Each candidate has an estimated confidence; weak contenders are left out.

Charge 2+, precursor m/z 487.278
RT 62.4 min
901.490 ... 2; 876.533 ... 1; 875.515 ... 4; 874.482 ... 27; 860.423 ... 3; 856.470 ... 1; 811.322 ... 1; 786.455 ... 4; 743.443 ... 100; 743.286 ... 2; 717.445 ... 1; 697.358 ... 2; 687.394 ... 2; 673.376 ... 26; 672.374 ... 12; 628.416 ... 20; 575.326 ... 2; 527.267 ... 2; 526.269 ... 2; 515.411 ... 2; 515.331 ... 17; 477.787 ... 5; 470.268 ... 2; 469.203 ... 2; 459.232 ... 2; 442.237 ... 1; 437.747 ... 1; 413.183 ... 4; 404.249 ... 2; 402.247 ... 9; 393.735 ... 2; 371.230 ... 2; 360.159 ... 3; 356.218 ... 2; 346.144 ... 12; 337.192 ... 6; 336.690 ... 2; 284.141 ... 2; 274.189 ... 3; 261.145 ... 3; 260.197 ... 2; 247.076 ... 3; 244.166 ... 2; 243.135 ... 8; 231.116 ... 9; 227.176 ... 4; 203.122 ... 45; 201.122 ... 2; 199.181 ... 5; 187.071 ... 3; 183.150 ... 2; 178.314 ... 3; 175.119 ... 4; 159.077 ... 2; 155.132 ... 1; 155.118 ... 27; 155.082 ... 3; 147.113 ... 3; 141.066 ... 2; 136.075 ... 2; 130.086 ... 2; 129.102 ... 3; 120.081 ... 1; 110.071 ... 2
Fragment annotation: 175.119 [y1]; 199.181 [internal-LL-CO]; 203.122 [a2]; 227.176 [internal-LL]; 231.116 [b2]; 247.076 [internal-MD]; 274.189 [y2]; 346.144 [b3]; 360.159 [internal-MDL]; 402.247 [y3]; 437.747 [y7(2+)]; 459.232 [b4]; 515.331 [y4]; 628.416 [y5]; 743.443 [y6]; 856.470 [y7-H2O]; 874.482 [y7]
Proposed peptides: {"VMDLLQVR": 0.99}
Molecular formula: C42H76N12O12S
Monoisotopic mass: 972.5426 Da
Backbone bonds with an ion: 7 of 7
Neutral mass: 972.541 Da

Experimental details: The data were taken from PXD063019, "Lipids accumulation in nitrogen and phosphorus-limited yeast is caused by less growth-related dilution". Species listed for the study: Yarrowia lipolytica and Rhodotorula toruloides. Recorded for this sample: strain: IFO0880; material: cells; method: label-free data-dependent acquisition, Orbitrap Fusion Lumos. The digestion used trypsin. Fragmentation was carried out by HCD.